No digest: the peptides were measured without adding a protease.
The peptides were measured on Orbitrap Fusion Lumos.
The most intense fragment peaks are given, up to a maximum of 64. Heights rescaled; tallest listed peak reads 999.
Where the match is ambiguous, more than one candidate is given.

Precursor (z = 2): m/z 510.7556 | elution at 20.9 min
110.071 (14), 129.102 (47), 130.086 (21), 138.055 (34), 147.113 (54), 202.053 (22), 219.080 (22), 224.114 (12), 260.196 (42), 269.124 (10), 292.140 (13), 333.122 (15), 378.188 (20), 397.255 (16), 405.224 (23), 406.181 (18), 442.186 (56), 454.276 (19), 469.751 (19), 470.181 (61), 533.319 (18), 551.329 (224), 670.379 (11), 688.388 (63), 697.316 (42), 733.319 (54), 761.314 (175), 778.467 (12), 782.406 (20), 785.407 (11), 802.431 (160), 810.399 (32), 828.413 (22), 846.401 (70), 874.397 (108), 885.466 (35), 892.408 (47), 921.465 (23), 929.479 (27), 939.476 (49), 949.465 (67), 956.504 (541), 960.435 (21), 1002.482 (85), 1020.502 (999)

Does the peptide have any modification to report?
Yes. Modification list: oxidation on M2.

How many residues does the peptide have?
It contains 9 residues.

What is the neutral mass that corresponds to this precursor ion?
It comes to 1019.497 Da, via (m/z − 1.00728) × 2.

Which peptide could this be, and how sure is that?
AM[Oxidation]NHPGHLK 99%

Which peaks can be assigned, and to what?
147.113 y1 +K
260.196 y2 +L
397.255 y3 +H
454.276 y4 +G
551.329 y5 +P
688.388 y6 +H
802.431 y7 +N
949.465 y8 +M[Oxidation]
219.080 b2 +AM[Oxidation]
333.122 b3 +N
470.181 b4 +H
761.314 b7 +PGH
874.397 b8 +L
129.102 y1-H2O
130.086 y1-NH3
785.407 y7-NH3
885.466 y8-CH4SO
269.124 b3-CH4SO
406.181 b4-CH4SO
697.316 b7-CH4SO
810.399 b8-CH4SO
442.186 a4
733.319 a7
846.401 a8
1020.502 prec
292.140 int HPG
405.224 int PGHL
110.071 Imm-H

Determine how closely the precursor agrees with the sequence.
m/z calculated: 510.7558. Resulting error: -0.4 ppm.

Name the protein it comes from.
Dihydrofolate reductase (DHFR, P00374), residues 125 to 133.